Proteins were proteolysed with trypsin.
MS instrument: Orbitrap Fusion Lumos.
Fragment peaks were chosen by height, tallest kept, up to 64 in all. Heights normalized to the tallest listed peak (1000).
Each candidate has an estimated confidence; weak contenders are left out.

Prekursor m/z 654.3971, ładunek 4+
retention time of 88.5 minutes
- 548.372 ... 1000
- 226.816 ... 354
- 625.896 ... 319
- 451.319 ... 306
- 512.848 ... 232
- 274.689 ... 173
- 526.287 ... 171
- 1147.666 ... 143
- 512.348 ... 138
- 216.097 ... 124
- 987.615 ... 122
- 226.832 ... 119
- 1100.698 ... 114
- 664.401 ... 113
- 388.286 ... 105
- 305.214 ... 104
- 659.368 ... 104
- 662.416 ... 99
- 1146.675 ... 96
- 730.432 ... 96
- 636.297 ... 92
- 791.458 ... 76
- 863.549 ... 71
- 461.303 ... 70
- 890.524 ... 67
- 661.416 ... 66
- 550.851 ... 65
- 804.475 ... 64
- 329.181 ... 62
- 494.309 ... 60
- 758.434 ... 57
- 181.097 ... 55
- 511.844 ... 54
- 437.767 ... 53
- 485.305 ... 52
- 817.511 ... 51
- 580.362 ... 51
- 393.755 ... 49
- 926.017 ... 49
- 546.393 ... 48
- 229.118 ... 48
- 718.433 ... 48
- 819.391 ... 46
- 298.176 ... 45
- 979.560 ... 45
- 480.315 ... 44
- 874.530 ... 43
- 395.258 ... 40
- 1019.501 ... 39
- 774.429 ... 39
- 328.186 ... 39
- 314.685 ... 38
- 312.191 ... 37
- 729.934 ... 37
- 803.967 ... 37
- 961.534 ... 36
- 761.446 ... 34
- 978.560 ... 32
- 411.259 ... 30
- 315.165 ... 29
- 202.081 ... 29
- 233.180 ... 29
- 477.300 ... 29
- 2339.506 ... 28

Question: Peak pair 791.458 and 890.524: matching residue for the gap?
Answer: The peaks are 99.066 apart, matching valine (V) with residue mass 99.068.

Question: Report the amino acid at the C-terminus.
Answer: K, lysine.

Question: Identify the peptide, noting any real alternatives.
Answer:
* LK(tmtpro)DGVGLLPTVLDVVENPK(tmtpro) (prob. 99%)

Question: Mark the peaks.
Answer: y1 at 451.319, y2 at 548.372, y2++ at 274.689, y3 at 662.416, y4 at 791.458, y5 at 890.524, b2 at 546.393, b3 at 661.416, b4 at 718.433, b5 at 817.511, b6 at 874.530, b6++ at 437.767, b7 at 987.615, b7++ at 494.309, b8 at 1100.698, b8++ at 550.851, y4-NH3 at 774.429, b7-H2O++ at 485.305, internal LD at 229.118, internal PTV at 298.176, internal LPT at 312.191, internal VLD at 328.186, internal LPTV at 411.259, internal PTVLD at 526.287, tag ion at 305.214

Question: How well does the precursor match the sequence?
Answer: Calculated m/z 654.3973 implies an error of -0.4 ppm.

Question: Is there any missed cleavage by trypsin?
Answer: Missed after K2; count 1.

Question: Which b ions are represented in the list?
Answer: b2, b3, b4, b5, b6, b7 and b8.

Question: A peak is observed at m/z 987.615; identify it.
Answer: At m/z 987.615: b7, corresponding to the first 7 residues (LKDGVGL), charge 1+.